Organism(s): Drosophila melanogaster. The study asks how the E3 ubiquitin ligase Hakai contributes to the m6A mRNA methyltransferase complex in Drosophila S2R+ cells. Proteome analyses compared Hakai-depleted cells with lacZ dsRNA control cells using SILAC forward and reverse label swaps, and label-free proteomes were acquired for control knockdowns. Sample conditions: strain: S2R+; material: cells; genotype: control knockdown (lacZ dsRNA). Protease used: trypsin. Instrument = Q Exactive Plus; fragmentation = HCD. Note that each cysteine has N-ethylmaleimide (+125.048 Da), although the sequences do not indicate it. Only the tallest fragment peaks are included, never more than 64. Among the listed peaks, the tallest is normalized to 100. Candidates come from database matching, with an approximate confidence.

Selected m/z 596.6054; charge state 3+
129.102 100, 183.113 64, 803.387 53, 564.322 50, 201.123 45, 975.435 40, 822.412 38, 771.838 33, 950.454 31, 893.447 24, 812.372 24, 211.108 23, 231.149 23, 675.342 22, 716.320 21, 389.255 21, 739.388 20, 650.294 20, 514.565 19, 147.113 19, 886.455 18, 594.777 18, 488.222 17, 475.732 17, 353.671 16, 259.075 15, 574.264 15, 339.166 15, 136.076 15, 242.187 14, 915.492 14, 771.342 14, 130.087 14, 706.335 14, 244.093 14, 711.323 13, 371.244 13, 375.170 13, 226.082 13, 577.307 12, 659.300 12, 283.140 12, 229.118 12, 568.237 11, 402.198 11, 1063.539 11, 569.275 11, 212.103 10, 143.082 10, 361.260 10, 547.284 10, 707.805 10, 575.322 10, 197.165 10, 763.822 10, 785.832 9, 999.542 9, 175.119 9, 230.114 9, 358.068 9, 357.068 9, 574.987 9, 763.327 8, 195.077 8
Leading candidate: EVQNENVYTHAQCK
ID confidence: 99%
PTMs: only the fixed ones; Molecular formula: C75H114N22O27S; Precursor error: -0.0 ppm; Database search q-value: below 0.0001; Protein match: DNA-directed RNA polymerase I subunit RPA2 (Polr1B, P20028); Protein's organism: Drosophila melanogaster; Precursor neutral mass: 1786.794 Da; Order not shown by the fragments: E1-V2, N6-V7, A11-Q12
Ion assignments:
mz,ion
147.113,y1
375.170,y2
574.264,y4
711.323,y5
812.372,y6
975.435,y7
488.222,y7^2+
594.777,y9^2+
659.300,y10^2+
716.320,y11^2+
229.118,b2
129.102,y1-H2O
130.087,y1-NH3
650.294,y10-H2O^2+
707.805,y11-NH3^2+
771.342,y12-H2O^2+
771.838,y12-NH3^2+
211.108,b2-H2O
339.166,b3-H2O
201.123,a2
136.076,imm Y
Likely co-fragmented peptide: AASAAFQESVGR (2+, m/z 597.30): b2 143.082, y1 175.119, b3 230.114, y5 547.284, y6 675.342, y7 822.412, y8 893.447